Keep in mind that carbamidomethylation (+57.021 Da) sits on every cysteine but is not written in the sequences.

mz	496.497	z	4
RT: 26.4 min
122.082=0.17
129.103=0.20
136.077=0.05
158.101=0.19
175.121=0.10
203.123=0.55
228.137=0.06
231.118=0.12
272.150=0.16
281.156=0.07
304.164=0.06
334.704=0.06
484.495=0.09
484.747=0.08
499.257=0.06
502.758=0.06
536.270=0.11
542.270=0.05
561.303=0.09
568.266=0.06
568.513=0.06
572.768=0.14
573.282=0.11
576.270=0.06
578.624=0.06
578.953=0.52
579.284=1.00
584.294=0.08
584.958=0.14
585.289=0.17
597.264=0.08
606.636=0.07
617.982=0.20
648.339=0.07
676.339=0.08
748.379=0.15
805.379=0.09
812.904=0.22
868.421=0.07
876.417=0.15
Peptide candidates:
1. MVQEAEKYKAEDEKQ[Deamidated]R [99%]
Backbone bonds with an ion: 13 of 15; Protein: Heat shock cognate 71 kDa protein (HSPA8, P11142); Protein positions: 518-533; Organism: Homo sapiens
Explained peaks: 136.077 -> immonium Y, 175.121 -> y1, 203.123 -> a2, 228.137 -> int. VQ, 231.118 -> b2, 272.150 -> y4-H2O++, 281.156 -> y4++, 304.164 -> y2, 499.257 -> y12+++, 502.758 -> y8++, 542.270 -> y13+++, 561.303 -> y4, 584.294 -> y9++, 584.958 -> y14+++, 585.289 -> y14+++ iso1, 617.982 -> y15+++, 648.339 -> y10++, 676.339 -> y5, 748.379 -> y12++, 805.379 -> y6, 812.904 -> y13++, 868.421 -> y14-NH3++, 876.417 -> y7

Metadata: The biological material was derived from Homo sapiens. The peptides come from proteins digested with trypsin. Fragmentation method: HCD.